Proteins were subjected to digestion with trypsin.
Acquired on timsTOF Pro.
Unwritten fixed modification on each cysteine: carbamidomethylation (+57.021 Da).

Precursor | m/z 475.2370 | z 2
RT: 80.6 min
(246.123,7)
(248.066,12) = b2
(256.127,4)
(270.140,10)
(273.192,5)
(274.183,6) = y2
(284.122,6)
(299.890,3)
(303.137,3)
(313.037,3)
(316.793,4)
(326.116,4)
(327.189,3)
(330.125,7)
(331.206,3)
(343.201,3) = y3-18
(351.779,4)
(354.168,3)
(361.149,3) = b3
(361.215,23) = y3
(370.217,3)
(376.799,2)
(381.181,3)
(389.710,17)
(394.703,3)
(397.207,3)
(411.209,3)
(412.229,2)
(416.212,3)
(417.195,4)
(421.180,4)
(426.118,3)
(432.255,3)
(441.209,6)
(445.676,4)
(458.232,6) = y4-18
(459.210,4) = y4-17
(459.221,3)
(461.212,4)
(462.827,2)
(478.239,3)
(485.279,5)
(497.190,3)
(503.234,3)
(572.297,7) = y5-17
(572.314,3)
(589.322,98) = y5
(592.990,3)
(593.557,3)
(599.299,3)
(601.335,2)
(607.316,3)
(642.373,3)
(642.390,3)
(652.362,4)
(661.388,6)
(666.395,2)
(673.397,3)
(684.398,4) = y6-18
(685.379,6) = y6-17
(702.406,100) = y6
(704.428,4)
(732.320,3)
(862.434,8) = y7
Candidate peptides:
1) SCLLDSVR	0.98
Mods: only the fixed ones
Monoisotopic mass: 948.4699 Da
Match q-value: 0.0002
Precursor neutral mass: 948.459 Da
Peptide ends: one end was not made by the enzyme
Order not shown by the fragments: L4-D5, V7-R8